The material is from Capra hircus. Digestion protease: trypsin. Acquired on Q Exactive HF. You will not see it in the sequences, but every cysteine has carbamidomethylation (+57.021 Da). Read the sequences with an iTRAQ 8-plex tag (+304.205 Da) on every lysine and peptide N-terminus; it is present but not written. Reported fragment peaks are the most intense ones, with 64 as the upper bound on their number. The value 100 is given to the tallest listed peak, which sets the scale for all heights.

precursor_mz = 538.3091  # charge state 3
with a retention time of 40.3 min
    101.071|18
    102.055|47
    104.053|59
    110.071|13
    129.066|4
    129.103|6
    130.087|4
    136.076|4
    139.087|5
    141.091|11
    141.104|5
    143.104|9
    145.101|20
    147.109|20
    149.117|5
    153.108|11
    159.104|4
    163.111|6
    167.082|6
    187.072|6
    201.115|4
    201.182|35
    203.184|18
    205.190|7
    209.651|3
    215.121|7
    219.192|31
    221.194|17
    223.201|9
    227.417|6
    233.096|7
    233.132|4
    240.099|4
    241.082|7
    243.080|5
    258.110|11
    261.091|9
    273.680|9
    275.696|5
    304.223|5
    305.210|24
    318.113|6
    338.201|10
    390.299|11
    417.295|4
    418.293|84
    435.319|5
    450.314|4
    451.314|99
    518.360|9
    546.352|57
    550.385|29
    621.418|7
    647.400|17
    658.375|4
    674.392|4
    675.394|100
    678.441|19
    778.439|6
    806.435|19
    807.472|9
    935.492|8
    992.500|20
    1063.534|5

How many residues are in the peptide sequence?
It has 9 residues.

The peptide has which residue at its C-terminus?
Lysine, written K.

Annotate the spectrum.
y1 +K = 451.31; y2 +V = 550.39; y2^2 = 275.70; y3 +A = 621.42; y4 +G = 678.44; b1 +L = 418.29; b2 +Q = 546.35; b3 +E = 675.39; b4 +M = 806.44; b6 +EG = 992.50; b7 +A = 1063.53; b3-17 = 658.38; a1 = 390.30; a2 = 518.36; a3 = 647.40; a4 = 778.44; internal-GA = 129.07; internal-EG = 187.07; internal-EM-28 = 233.10; internal-QE-18 = 240.10; internal-EM-18 = 243.08; internal-QE = 258.11; internal-EM = 261.09; imm Q = 101.07; imm E = 102.06; imm M = 104.05; cleaved tag = 305.21

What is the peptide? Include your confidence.
- LQEMEGAVK (high, 99%)

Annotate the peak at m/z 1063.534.
m/z 1063.534: b7, the first 7 residues (LQEMEGA), charge 1+.

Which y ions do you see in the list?
y1, y2, y3 and y4.

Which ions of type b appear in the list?
b1, b2, b3, b4, b6 and b7.

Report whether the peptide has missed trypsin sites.
No, none.